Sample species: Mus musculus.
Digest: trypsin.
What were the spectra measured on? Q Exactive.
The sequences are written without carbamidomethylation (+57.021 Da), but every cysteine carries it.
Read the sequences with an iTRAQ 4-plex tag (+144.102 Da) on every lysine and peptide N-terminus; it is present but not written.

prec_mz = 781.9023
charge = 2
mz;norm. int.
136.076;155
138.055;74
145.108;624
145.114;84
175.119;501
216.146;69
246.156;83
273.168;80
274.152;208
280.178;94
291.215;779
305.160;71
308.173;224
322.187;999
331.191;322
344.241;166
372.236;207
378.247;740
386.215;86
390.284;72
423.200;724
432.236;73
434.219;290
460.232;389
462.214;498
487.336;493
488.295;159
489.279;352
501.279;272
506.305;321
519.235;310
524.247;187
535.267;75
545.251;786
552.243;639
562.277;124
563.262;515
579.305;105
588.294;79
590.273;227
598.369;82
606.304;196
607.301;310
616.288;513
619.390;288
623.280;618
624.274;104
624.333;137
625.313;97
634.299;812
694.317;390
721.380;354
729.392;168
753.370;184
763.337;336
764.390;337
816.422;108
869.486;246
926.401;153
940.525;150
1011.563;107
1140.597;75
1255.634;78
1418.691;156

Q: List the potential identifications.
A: YDEAASYIQSK, 99%

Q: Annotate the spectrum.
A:
291.215	y1
378.247	y2
423.200	b2
552.243	b3
145.108	intact tag
623.280	b4
694.317	b5
489.279	y3-NH3
763.337	b6-H2O
506.305	y3
619.390	y4
869.486	y6
308.173	b1
524.247	a3
488.295	y3-H2O
136.076	imm Y
926.401	b7-H2O
940.525	y7
1011.563	y8
280.178	a1
1255.634	y10
1140.597	y9

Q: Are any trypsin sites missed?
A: No, none.

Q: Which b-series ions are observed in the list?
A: b1, b2, b3, b4 and b5.

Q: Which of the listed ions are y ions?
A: y1, y2, y3, y4, y6, y7, y8, y9 and y10.

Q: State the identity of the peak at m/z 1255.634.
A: The ion observed at m/z 1255.634 is y10. It represents the last 10 residues (DEAASYIQSK), charge 1+.